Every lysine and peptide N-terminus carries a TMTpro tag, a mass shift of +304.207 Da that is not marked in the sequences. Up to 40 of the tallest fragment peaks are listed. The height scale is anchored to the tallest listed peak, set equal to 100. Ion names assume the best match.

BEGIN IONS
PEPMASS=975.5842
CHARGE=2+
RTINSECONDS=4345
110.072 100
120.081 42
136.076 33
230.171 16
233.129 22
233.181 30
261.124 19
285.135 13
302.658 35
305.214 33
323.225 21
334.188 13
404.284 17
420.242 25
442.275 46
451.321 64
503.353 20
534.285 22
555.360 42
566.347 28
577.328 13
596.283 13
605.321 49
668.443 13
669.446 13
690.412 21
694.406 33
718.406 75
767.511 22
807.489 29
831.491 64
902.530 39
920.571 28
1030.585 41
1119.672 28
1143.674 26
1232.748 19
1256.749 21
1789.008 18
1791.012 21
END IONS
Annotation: 305.21 -> tag ion, 420.24 -> b1, 451.32 -> y1, 534.29 -> b2, 566.35 -> y2, 577.33 -> a3, 605.32 -> b3, 690.41 -> a4, 694.41 -> y3, 718.41 -> b4, 807.49 -> y4, 831.49 -> b5, 902.53 -> b6, 920.57 -> y5, 1030.59 -> b7, 1119.67 -> y7, 1143.67 -> b8, 1232.75 -> y8, 1256.75 -> b9
ID: DNALLAQLIQDK
Estimated confidence: confident
Modifications: only the fixed ones | Precursor error: +4.9 ppm | Bond coverage: 11 of 11 | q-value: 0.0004 | Protein match: Syntaxin-binding protein 1 (Stxbp1, O08599) | Residues: 197-208 | Species: Mus musculus | Neutral mass: 1949.154 Da

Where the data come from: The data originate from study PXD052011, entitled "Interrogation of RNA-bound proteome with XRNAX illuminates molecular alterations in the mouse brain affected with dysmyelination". Biological source: Mus musculus. Sample conditions: material: whole brain. Digested with trypsin. Spectra were acquired by HCD fragmentation; the instrument was Q Exactive HF-X.